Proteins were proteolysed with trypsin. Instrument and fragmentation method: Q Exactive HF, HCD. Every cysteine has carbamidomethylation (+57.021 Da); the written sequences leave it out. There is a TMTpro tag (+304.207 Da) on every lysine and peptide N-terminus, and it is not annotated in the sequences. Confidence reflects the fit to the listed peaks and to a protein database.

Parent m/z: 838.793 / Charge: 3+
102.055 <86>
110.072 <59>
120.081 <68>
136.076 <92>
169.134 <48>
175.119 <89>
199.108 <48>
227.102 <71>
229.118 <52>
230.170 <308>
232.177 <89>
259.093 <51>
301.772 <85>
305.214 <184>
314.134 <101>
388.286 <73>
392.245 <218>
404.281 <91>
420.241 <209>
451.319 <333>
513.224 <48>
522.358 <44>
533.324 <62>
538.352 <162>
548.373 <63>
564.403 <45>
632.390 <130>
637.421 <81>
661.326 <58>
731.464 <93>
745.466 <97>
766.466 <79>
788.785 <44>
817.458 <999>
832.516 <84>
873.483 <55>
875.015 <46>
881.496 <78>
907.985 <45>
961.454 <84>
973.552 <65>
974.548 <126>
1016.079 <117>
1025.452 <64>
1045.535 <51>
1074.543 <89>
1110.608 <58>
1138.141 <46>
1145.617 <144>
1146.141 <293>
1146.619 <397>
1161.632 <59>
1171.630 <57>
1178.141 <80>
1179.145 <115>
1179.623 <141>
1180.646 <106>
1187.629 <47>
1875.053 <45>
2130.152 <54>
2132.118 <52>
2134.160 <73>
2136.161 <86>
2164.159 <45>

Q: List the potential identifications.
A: {"DM(ox)AEEELIILRDEVSK": 0.99}

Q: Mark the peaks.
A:
- b11++, 817.458
- y1+, 451.319
- a1+, 392.245
- b1+, 420.241
- tag ion, 305.214
- y2+, 538.352
- y8++, 632.390
- y14++, 974.548
- y10++, 745.466
- immonium E, 102.055
- y3+, 637.421
- y4+, 766.466
- y5+, 881.496
- b6+, 1025.452

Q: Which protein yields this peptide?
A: Small ribosomal subunit protein uS13c (RPS13, P42732), residues 92 to 107 (shared; other genes: 1).

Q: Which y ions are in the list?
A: y1, y2, y3, y4, y5, y8, y10 and y14.

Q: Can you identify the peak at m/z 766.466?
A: That's y4+ at m/z 766.466, in other words the last 4 residues (EVSK), charge 1+.